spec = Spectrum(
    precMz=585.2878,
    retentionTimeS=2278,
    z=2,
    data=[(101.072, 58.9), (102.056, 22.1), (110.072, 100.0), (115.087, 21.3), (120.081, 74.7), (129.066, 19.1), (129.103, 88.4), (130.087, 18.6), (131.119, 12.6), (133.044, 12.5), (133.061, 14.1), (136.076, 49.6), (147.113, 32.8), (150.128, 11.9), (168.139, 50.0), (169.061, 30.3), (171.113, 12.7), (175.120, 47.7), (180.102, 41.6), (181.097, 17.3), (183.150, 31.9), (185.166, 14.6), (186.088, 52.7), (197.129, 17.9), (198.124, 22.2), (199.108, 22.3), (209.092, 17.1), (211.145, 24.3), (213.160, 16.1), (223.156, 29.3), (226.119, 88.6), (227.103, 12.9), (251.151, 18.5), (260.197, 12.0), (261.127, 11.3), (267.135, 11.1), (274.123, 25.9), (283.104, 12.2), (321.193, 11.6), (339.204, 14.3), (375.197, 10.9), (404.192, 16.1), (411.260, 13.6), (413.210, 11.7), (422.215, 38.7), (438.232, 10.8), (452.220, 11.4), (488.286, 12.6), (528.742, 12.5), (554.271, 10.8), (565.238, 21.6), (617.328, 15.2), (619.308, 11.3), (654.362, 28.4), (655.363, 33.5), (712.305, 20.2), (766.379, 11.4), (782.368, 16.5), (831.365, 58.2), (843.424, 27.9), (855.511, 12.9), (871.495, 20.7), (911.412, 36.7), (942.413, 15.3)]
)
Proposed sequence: LPQPSDQHFT
Est. probability: 65%
Measured neutral mass: 1168.561 Da
Peak assignments: 267.135 [y2], 404.192 [y3], 831.365 [y7], 528.742 [y9^2+], 211.145 [b2], 339.204 [b3], 766.379 [b7], 452.220 [b8^2+], 102.056 [y1-H2O], 321.193 [b3-H2O], 183.150 [a2], 565.238 [internal-PSDQH], 712.305 [internal-PSDQHF], 101.072 [Q immonium], 110.072 [H immonium], 120.081 [F immonium]

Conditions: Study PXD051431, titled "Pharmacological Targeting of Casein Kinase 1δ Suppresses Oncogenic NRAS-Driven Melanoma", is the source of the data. The sample originates from Homo sapiens. Sample details: strain: SK-MEL-103; material: cells; treatment: bait: FLAG-S-NRAS Q61R; extract: tandem affinity purification (anti-FLAG then S-protein). The proteins were cleaved with trypsin. Instrument: Q Exactive (fragmentation by HCD).